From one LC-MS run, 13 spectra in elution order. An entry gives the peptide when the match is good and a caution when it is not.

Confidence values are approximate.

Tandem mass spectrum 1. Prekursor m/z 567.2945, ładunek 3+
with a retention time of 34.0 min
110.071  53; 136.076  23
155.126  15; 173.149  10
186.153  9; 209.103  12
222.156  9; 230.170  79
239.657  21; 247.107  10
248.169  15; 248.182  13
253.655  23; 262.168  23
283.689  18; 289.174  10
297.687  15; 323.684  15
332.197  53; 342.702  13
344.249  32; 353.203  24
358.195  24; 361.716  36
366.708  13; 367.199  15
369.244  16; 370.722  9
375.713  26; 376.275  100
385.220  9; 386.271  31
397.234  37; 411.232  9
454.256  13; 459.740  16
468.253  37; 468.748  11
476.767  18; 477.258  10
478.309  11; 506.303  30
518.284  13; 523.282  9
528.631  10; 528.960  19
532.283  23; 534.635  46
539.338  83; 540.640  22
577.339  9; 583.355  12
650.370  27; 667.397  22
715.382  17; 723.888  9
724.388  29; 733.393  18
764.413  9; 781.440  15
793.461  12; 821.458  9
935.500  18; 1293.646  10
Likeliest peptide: (+229.16)-RHAS(+79.97)SANQYK(+229.16) (good, 95%)
Protein: Actin filament-associated protein 1-like 1 (AFAP1L1, Q8TED9); Precursor neutral mass: 1698.862 Da
Ion assignments: 376.28 [y1], 539.34 [y2], 667.40 [y3], 781.44 [y4], 386.27 [b1], 262.17 [b2 2+], 297.69 [b3 2+], 650.37 [y3-NH3], 764.41 [y4-NH3], 506.30 [b2-NH3], 253.66 [b2-NH3 2+], 577.34 [b3-NH3], 289.17 [b3-NH3 2+], 332.20 [b4-H3PO4 2+], 375.71 [b5-H3PO4 2+], 821.46 [b6-H3PO4], 411.23 [b6-H3PO4 2+], 935.50 [b7-H3PO4], 468.25 [b7-H3PO4 2+], 532.28 [b8-H3PO4 2+], 534.64 [precursor-H3PO4 3+], 209.10 [int(HA)], 110.07 [imm. H], 136.08 [imm. Y], 230.17 [intact tag]

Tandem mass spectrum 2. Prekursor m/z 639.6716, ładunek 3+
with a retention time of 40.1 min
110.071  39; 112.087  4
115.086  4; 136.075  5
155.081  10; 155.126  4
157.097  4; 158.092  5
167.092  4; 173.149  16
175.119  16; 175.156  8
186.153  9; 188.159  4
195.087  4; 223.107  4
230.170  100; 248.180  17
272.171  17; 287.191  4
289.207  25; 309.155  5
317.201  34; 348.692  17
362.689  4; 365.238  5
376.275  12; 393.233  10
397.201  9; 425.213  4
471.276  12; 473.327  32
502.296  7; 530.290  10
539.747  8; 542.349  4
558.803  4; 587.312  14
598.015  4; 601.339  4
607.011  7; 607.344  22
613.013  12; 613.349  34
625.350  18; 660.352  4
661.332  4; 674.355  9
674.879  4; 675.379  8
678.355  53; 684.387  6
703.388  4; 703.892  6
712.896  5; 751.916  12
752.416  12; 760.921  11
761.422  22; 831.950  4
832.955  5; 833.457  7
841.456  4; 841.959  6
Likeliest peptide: (+229.16)-SPGPGPSQSPRS(+79.97)PK(+229.16) (fair, 75%) / (+229.16)-SPGPGPSQS(+79.97)PRSPK(+229.16) (speculative, 15%) / (+229.16)-SPGPGPS(+79.97)QSPRSPK(+229.16) (speculative, 5%)
Localization is not certain.
Protein: Calmodulin-regulated spectrin-associated protein 3 (CAMSAP3, Q9P1Y5); Precursor neutral mass: 1915.993 Da
Ion assignments for the leading candidate: 376.28 [y1], 473.33 [y2], 317.20 [b1], 471.28 [b3], 625.35 [b5], 542.35 [y3-H3PO4], 674.88 [y11-H3PO4 2+], 703.39 [y12-H3PO4 2+], 751.92 [y13-H3PO4 2+], 607.34 [b5-H2O], 289.21 [a1], 607.01 [precursor-H3PO4 3+], 309.16 [int(PGPG)], 112.09 [imm. R-NH3], 230.17 [intact tag], 703.89 [y12-H3PO4 2+ isotope], 752.42 [y13-H3PO4 2+ isotope]

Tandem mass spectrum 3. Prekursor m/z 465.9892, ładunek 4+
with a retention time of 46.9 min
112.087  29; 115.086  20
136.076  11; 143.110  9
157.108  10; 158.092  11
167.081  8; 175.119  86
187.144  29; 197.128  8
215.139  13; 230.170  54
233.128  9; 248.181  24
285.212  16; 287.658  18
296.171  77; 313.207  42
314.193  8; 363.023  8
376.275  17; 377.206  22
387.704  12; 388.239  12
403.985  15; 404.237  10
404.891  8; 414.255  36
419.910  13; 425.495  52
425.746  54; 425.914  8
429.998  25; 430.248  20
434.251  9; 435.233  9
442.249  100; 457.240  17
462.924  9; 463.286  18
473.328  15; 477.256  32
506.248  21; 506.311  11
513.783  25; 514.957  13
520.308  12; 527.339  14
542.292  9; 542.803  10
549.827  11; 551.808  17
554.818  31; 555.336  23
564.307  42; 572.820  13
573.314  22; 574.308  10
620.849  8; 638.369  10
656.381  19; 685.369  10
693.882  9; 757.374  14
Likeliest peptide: (+229.16)-M(+15.99)EITIRNS(+79.97)PYRR (good, 95%) / (+229.16)-M(+15.99)EIT(+79.97)IRNSPYRR (speculative, 5%)
Localization is not certain.
Precursor neutral mass: 1859.928 Da
Ion assignments for the leading candidate: 175.12 [y1], 296.17 [y4 2+], 377.21 [b1], 506.25 [b2], 157.11 [y1-H2O], 158.09 [y1-NH3], 313.21 [y2-H2O], 314.19 [y2-NH3], 477.26 [y3-NH3], 574.31 [y4-NH3], 287.66 [y4-NH3 2+], 387.70 [y6-H3PO4 2+], 572.82 [y9-H3PO4 2+], 693.88 [y11-H3PO4 2+], 442.25 [b2-CH4SO], 555.34 [b3-CH4SO], 656.38 [b4-CH4SO], 112.09 [imm. R-NH3], 136.08 [imm. Y], 230.17 [intact tag]

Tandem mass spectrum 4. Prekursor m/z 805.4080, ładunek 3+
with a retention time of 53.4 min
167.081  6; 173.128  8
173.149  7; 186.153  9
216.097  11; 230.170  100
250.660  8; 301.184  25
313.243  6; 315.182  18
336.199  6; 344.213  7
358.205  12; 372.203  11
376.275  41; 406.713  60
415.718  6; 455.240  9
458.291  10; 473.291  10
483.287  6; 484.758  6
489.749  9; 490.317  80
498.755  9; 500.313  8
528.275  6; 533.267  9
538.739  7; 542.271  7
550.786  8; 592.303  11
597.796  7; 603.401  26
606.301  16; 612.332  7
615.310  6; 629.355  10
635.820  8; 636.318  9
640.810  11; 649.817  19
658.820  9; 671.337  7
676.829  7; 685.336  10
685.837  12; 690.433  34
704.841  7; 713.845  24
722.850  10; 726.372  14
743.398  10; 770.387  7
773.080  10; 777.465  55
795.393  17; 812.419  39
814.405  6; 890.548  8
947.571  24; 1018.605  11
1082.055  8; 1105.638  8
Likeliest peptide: (+229.16)-NRENS(+79.97)PSSQSAGLSSINK(+229.16) (firm, 99%)
Protein: Zinc finger protein 106 (ZNF106, Q9H2Y7); Precursor neutral mass: 2413.202 Da
Ion assignments: 376.28 [y1], 490.32 [y2], 603.40 [y3], 690.43 [y4], 777.47 [y5], 890.55 [y6], 947.57 [y7], 1018.61 [y8], 1105.64 [y9], 344.21 [b1], 500.31 [b2], 250.66 [b2 2+], 629.36 [b3], 315.18 [b3 2+], 743.40 [b4], 372.20 [b4 2+], 473.29 [y2-NH3], 483.29 [b2-NH3], 612.33 [b3-NH3], 726.37 [b4-NH3], 812.42 [b5-H3PO4], 406.71 [b5-H3PO4 2+], 455.24 [b6-H3PO4 2+], 498.76 [b7-H3PO4 2+], 538.74 [b7-H2O 2+], 542.27 [b8-H3PO4 2+], 606.30 [b9-H3PO4 2+], 649.82 [b10-H3PO4 2+], 685.34 [b11-H3PO4 2+], 713.85 [b12-H3PO4 2+], 770.39 [b13-H3PO4 2+], 216.10 [int(SQ)], 230.17 [intact tag], 685.84 [b11-H3PO4 2+ isotope]

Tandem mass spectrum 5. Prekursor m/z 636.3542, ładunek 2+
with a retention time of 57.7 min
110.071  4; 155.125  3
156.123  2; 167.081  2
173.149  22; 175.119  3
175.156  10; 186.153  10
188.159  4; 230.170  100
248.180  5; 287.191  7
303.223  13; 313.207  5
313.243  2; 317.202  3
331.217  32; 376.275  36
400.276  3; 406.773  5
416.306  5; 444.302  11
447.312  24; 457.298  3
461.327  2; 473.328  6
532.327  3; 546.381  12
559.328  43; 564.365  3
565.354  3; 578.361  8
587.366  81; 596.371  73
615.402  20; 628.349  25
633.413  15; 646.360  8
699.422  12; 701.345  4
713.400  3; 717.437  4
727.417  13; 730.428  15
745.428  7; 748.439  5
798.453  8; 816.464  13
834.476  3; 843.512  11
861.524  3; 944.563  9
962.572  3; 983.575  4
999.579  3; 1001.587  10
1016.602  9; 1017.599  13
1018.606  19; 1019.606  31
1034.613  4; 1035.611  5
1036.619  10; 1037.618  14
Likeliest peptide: (+229.16)-TLDS(+79.97)VAK(+229.16) (firm, 99%)
Protein: Prelamin-A/C (LMNA, P02545); Precursor neutral mass: 1270.694 Da
Ion assignments: 376.28 [y1], 447.31 [y2], 546.38 [y3], 331.22 [b1], 444.30 [b2], 559.33 [b3], 615.40 [y4-H3PO4], 730.43 [y5-H3PO4], 843.51 [y6-H3PO4], 628.35 [b4-H3PO4], 727.42 [b5-H3PO4], 798.45 [b6-H3PO4], 303.22 [a1], 416.31 [a2], 587.37 [precursor-H3PO4 2+], 230.17 [intact tag]

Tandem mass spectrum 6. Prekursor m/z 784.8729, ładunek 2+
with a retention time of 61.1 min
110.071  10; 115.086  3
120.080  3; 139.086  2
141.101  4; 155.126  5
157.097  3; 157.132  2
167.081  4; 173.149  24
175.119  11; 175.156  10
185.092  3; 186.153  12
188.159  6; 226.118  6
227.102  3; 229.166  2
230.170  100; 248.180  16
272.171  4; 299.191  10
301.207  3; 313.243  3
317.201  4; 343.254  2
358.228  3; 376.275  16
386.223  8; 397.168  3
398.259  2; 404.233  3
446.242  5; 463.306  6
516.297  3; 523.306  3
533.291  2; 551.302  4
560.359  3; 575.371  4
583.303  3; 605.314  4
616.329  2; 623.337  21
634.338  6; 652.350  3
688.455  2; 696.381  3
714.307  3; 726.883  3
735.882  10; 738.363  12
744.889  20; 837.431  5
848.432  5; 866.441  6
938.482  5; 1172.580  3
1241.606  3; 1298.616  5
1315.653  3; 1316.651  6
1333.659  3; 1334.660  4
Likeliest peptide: (+229.16)-S(+79.97)SFTVDC(+57.02)SK(+229.16) (fair, 80%) / (+229.16)-SSFT(+79.97)VDC(+57.02)SK(+229.16) (speculative, 15%) / (+229.16)-SS(+79.97)FTVDC(+57.02)SK(+229.16) (speculative, 5%)
Localization is not certain.
Protein: Filamin-A (FLNA, P21333); Precursor neutral mass: 1567.731 Da
Ion assignments for the leading candidate: 376.28 [y1], 463.31 [y2], 623.34 [y3], 738.36 [y4], 837.43 [y5], 938.48 [y6], 1172.58 [y8], 397.17 [b1], 386.22 [b2-H3PO4], 533.29 [b3-H3PO4], 634.34 [b4-H3PO4], 714.31 [b4-H2O], 848.43 [b6-H3PO4], 735.88 [precursor-H3PO4 2+], 120.08 [imm. F], 230.17 [intact tag]

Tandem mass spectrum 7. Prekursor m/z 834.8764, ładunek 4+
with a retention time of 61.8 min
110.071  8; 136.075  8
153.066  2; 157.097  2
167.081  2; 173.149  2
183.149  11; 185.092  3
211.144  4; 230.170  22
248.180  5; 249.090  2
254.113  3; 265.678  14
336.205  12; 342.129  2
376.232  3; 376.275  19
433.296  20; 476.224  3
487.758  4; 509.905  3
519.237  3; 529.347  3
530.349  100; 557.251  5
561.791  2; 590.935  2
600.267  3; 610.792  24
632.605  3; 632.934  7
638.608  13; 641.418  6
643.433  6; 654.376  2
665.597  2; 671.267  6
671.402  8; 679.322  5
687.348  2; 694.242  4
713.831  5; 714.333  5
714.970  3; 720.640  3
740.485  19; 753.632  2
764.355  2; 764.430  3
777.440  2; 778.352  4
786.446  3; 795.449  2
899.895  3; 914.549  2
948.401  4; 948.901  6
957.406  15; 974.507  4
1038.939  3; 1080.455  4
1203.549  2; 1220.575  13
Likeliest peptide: (+229.16)-GRLDSSEMDHS(+79.97)ENEDYTM(+15.99)SSPLPGK(+229.16) (firm, 99%)
Protein: Sister chromatid cohesion protein PDS5 homolog B (PDS5B, Q9NTI5); Precursor neutral mass: 3335.476 Da
Ion assignments: 376.28 [y1], 433.30 [y2], 530.35 [y3], 265.68 [y3 2+], 643.43 [y4], 740.49 [y5], 914.55 [y7], 671.40 [b4], 336.21 [b4 2+], 974.51 [b7], 487.76 [b7 2+], 1220.58 [b9], 610.79 [b9 2+], 679.32 [b10 2+], 671.27 [b15 3+], 654.38 [b4-NH3], 1203.55 [b9-NH3], 713.83 [b11-H3PO4 2+], 778.35 [b12-H3PO4 2+], 899.90 [b14-H3PO4 2+], 957.41 [b15-H3PO4 2+], 1038.94 [b16-H3PO4 2+], 157.10 [int(SP-CO)], 167.08 [int(SP-H2O)], 183.15 [int(PL-CO)], 185.09 [int(SP)], 211.14 [int(PL)], 249.09 [int(TM(+15.99))], 110.07 [imm. H], 136.08 [imm. Y], 230.17 [intact tag], 714.33 [b11-H3PO4 2+ isotope]

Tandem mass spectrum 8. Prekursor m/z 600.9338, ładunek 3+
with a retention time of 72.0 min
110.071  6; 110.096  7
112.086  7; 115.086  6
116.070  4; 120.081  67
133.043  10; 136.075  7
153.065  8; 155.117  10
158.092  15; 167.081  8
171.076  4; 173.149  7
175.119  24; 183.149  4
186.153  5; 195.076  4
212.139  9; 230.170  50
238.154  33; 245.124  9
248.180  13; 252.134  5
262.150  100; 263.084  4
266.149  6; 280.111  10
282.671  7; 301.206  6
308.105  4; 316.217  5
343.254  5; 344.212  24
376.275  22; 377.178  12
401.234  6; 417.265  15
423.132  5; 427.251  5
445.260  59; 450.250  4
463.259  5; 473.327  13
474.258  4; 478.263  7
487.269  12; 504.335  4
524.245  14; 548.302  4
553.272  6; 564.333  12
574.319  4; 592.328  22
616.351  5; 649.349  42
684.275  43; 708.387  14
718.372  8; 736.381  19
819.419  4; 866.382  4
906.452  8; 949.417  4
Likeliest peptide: (+229.16)-NTFGSTS(+79.97)LC(+57.02)FDSR (fair, 70%) / (+229.16)-NTFGST(+79.97)SLC(+57.02)FDSR (speculative, 25%)
Localization is not certain.
Protein: Exophilin-5 (EXPH5, Q8NEV8); Precursor neutral mass: 1799.780 Da
Ion assignments for the leading candidate: 175.12 [y1], 262.15 [y2], 377.18 [y3], 524.25 [y4], 684.28 [y5], 344.21 [b1], 445.26 [b2], 592.33 [b3], 649.35 [b4], 736.38 [b5], 158.09 [y1-NH3], 245.12 [y2-NH3], 866.38 [y7-H3PO4], 427.25 [b2-H2O], 574.32 [b3-H2O], 718.37 [b5-H2O], 819.42 [b6-H2O], 906.45 [b7-H3PO4], 316.22 [a1], 417.27 [a2], 564.33 [a3], 708.39 [a5], 280.11 [int(C(+57.02)F-CO)], 308.11 [int(C(+57.02)F)], 423.13 [int(C(+57.02)FD)], 112.09 [imm. R-NH3], 120.08 [imm. F], 133.04 [imm. C(cam)], 230.17 [intact tag]

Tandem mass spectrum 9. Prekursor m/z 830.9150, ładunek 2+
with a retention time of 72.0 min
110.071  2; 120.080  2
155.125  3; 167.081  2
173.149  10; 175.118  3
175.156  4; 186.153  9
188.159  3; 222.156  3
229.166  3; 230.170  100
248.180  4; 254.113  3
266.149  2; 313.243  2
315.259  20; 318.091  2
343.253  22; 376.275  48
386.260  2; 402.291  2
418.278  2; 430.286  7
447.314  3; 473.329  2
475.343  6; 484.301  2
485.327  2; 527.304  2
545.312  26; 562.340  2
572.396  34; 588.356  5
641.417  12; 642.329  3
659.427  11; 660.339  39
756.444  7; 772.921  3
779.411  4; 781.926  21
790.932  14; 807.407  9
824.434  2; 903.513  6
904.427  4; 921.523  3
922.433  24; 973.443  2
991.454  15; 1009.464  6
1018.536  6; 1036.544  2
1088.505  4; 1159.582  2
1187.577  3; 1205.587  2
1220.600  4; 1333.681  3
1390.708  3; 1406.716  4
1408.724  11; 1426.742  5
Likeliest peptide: (+229.16)-LSDDFDS(+79.97)PVK(+229.16) (firm, 99%)
Protein: Remodeling and spacing factor 1 (RSF1, Q96T23); Precursor neutral mass: 1659.815 Da
Ion assignments: 376.28 [y1], 475.34 [y2], 572.40 [y3], 343.25 [b1], 430.29 [b2], 545.31 [b3], 660.34 [b4], 807.41 [b5], 922.43 [b6], 641.42 [y4-H3PO4], 756.44 [y5-H3PO4], 903.51 [y6-H3PO4], 1018.54 [y7-H3PO4], 1220.60 [y9-H3PO4], 527.30 [b3-H2O], 642.33 [b4-H2O], 904.43 [b6-H2O], 991.45 [b7-H3PO4], 1088.51 [b8-H3PO4], 1187.58 [b9-H3PO4], 315.26 [a1], 402.29 [a2], 779.41 [a5], 781.93 [precursor-H3PO4 2+], 318.09 [int(SDD)], 120.08 [imm. F], 230.17 [intact tag]

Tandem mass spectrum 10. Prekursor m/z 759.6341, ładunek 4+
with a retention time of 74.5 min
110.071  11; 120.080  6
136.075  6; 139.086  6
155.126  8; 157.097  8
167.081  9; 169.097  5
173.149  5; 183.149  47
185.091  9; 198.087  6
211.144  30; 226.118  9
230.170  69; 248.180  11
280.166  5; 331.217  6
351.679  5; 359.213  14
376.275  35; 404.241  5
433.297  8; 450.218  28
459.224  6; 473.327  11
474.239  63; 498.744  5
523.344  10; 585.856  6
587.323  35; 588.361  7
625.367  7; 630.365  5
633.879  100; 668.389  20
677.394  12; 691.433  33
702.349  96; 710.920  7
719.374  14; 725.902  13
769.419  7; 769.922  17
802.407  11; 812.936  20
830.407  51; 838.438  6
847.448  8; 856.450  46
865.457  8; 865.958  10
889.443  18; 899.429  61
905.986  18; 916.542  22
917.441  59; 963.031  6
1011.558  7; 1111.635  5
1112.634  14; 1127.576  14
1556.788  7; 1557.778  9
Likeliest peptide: (+229.16)-EDLDQSPLVSSSDS(+79.97)PPRPQPAFK(+229.16) (firm, 98%)
Protein: Reticulon-4 (RTN4, Q9NQC3); Precursor neutral mass: 3034.507 Da
Ion assignments: 376.28 [y1], 523.34 [y2], 691.43 [y4], 916.54 [y6], 633.88 [y9 2+], 359.21 [b1], 474.24 [b2], 587.32 [b3], 702.35 [b4], 830.41 [b5], 917.44 [b6], 1127.58 [b8], 625.37 [y9-NH3 2+], 668.39 [y10-H3PO4 2+], 725.90 [y11-H3PO4 2+], 769.42 [y12-H3PO4 2+], 812.94 [y13-H3PO4 2+], 856.45 [y14-H3PO4 2+], 905.99 [y15-H3PO4 2+], 899.43 [b6-H2O], 331.22 [a1], 889.44 [a6], 157.10 [int(SP-CO)], 167.08 [int(SP-H2O)], 169.10 [int(PA)], 183.15 [int(PL-CO)], 185.09 [int(SP)], 211.14 [int(PL)], 226.12 [int(PQ)], 120.08 [imm. F], 230.17 [intact tag]

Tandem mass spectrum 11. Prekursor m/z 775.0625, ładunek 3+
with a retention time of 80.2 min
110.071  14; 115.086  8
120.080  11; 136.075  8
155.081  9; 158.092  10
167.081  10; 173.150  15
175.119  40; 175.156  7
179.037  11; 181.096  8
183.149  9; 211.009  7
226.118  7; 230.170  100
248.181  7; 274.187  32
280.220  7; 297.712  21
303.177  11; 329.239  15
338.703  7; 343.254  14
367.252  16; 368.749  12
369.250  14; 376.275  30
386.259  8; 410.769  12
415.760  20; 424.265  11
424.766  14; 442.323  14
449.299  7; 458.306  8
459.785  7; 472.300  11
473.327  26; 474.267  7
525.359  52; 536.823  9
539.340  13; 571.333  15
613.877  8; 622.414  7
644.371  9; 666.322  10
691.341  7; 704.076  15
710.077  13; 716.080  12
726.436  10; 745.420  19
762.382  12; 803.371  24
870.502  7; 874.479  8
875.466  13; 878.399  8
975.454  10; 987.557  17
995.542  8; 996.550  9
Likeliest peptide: (+229.16)-K(+229.16)SSS(+79.97)LES(+79.97)LQTAVAEVR (tentative, 50%) / (+229.16)-K(+229.16)SS(+79.97)SLES(+79.97)LQTAVAEVR (speculative, 25%) / (+229.16)-K(+229.16)S(+79.97)SSLES(+79.97)LQTAVAEVR (speculative, 20%)
Localization is not certain.
Protein: Partitioning defective 3 homolog B (PARD3B, Q8TEW8); Precursor neutral mass: 2322.166 Da
Ion assignments for the leading candidate: 175.12 [y1], 274.19 [y2], 474.27 [y4], 644.37 [y6], 745.42 [y7], 158.09 [y1-NH3], 415.76 [b4-H3PO4 2+], 472.30 [b5-H3PO4 2+], 536.82 [b6-H3PO4 2+], 230.17 [intact tag]

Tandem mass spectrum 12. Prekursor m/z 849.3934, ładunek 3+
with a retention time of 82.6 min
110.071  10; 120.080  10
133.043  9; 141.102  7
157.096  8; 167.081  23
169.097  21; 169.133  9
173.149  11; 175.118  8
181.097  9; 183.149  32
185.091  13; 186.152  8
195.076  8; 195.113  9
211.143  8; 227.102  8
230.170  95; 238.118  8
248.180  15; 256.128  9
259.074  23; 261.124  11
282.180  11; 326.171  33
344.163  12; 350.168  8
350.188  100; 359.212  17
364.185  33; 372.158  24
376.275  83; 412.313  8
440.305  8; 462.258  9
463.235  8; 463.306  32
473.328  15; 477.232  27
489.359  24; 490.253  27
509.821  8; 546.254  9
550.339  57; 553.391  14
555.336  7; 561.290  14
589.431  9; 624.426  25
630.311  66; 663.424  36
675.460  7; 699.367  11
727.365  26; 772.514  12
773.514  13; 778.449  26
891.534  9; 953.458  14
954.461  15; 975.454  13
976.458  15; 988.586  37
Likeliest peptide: (+229.16)-EMAS(+79.97)PPEC(+57.02)SEMPLDLSSK(+229.16) (firm, 99%)
Protein: BCL-6 corepressor-like protein 1 (BCORL1, Q5H9F3); Precursor neutral mass: 2545.158 Da
Ion assignments: 376.28 [y1], 463.31 [y2], 550.34 [y3], 663.42 [y4], 778.45 [y5], 891.53 [y6], 988.59 [y7], 359.21 [b1], 490.25 [b2], 561.29 [b3], 630.31 [b4-H3PO4], 727.37 [b5-H3PO4], 953.46 [b7-H3PO4], 462.26 [a2], 326.17 [int(PLD)], 133.04 [imm. C(cam)], 230.17 [intact tag], 954.46 [b7-H3PO4 isotope]

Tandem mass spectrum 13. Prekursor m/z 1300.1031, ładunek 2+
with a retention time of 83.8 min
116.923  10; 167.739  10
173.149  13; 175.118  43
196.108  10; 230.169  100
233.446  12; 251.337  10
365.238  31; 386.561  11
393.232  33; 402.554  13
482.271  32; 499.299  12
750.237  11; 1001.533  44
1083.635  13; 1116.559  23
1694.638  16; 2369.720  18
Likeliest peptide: (+229.16)-YSS(+79.97)C(+57.02)STIFLDDSTVSQPNLR (speculative, 25%) / (+229.16)-YSSC(+57.02)S(+79.97)TIFLDDSTVSQPNLR (speculative, 25%) / (+229.16)-YS(+79.97)SC(+57.02)STIFLDDSTVSQPNLR (speculative, 20%) / (+229.16)-YSSC(+57.02)ST(+79.97)IFLDDSTVSQPNLR (speculative, 15%)
Localization is not certain.
Protein: Cyclin-Y-like protein 1 (CCNYL1, Q8N7R7); Precursor neutral mass: 2598.192 Da
Ion assignments for the leading candidate: 175.12 [y1], 499.30 [y4], 1001.53 [y9], 1116.56 [y10], 393.23 [b1], 482.27 [y4-NH3], 365.24 [a1], 230.17 [intact tag]

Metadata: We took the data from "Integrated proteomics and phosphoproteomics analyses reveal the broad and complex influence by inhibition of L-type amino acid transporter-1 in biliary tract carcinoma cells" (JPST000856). The sample was obtained from Homo sapiens. Sample details: strain: HuCCT1; material: biliary tract cancer cells; extract: IMAC phosphopeptide enrichment. Digested with trypsin. Instrument of acquisition: Q Exactive.